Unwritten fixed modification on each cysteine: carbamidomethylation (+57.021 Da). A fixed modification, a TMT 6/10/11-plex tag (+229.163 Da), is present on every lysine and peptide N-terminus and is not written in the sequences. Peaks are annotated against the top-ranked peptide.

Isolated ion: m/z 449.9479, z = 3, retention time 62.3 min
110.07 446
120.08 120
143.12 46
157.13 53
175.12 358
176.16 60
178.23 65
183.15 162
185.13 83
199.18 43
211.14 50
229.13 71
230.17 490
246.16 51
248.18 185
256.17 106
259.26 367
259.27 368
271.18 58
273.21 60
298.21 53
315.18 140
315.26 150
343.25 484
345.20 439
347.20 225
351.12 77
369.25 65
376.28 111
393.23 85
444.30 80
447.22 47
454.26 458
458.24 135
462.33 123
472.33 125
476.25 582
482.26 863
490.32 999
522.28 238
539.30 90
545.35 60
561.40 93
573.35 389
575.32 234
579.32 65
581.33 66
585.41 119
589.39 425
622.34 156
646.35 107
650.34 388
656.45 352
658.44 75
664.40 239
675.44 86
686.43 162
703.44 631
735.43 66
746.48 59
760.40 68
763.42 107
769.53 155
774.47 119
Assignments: 175.12 -> y1 +R; 472.33 -> y4 +ALI; 585.41 -> y5 +L; 656.45 -> y6 +A; 769.53 -> y7 +L; 345.20 -> b1 +D; 482.26 -> b2 +H; 271.18 -> y2-NH3; 454.26 -> a2; 256.17 -> ALA internal; 298.21 -> LAL internal; 369.25 -> LALA internal; 110.07 -> imm(H); 230.17 -> intact tag
First choice: DHPLALALIR, probability 99%
Mods: only the fixed ones
Mass error: -1.4 ppm
Explained intensity: 31%
Bonds covered: 7 of 9
Protein: Threonylcarbamoyl-AMP synthase (ywlC, P39153)
Residues: 130-139
Termini: one end was not made by the enzyme

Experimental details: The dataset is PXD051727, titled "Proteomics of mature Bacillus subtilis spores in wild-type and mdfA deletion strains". The sample was taken from Bacillus subtilis PY79. Spores lysed in 8 M urea, reduced with TCEP, alkylated with chloroacetamide, digested with LysC and trypsin, C18 desalted, TMT10plex labelled, high-pH reversed-phase fractionated into 8 fractions; nano-UPLC C18 with Orbitrap Fusion Lumos HCD data-dependent acquisition. Experimental condition: strain: PY79; material: mature spores; extract: high pH reversed-phase peptide fraction; fraction: 6. The protease here was trypsin.